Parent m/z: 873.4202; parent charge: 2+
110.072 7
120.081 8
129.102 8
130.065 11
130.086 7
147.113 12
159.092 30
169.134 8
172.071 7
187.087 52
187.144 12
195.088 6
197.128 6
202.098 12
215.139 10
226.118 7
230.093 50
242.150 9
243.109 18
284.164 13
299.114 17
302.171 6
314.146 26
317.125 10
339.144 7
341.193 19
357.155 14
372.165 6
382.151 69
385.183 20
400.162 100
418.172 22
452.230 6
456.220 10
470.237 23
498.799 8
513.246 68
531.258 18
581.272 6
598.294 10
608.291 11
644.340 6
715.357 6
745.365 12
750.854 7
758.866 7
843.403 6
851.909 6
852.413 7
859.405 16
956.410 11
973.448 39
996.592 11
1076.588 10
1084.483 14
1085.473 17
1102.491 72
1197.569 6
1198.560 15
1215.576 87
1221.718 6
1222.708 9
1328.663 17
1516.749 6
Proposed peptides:
1. (carb)-WSTIIENNFQEGHK, probability 0.99
Modifications: carbamylation on the N-terminus; Elemental formula: C77H112N22O25; Monoisotopic mass: 1744.8169 Da; Intensity explained: 68%; Bond coverage: 12 of 13; Protein: Interferon-induced GTP-binding protein Mx1 (MX1, P20591); Taxon: Homo sapiens; Stretches of unproven order: G12-H13
Annotation: 147.113: y1 | 341.193: y3 | 470.237: y4 | 598.294: y5 | 745.365: y6 | 859.405: y7 | 973.448: y8 | 1102.491: y9 | 1215.576: y10 | 608.291: y10 2+ | 1328.663: y11 | 715.357: y12 2+ | 1516.749: y13 | 230.093: b1 | 317.125: b2 | 418.172: b3 | 531.258: b4 | 644.340: b5 | 129.102: y1-H2O | 130.086: y1-NH3 | 452.230: y4-H2O | 581.272: y5-NH3 | 1084.483: y9-H2O | 1085.473: y9-NH3 | 1197.569: y10-H2O | 1198.560: y10-NH3 | 299.114: b2-H2O | 400.162: b3-H2O | 513.246: b4-H2O | 202.098: a1 | 187.144: internal-TI-CO | 195.088: internal-GH | 197.128: internal-TI-H2O | 215.139: internal-TI | 302.171: internal-STI | 110.072: imm(H) | 120.081: imm(F) | 159.092: imm(W)

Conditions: Material from Homo sapiens was analysed. Conditions of this sample: material: cell line; strain: KURAMOCHI. Proteins were digested with trypsin. Frag. method: HCD.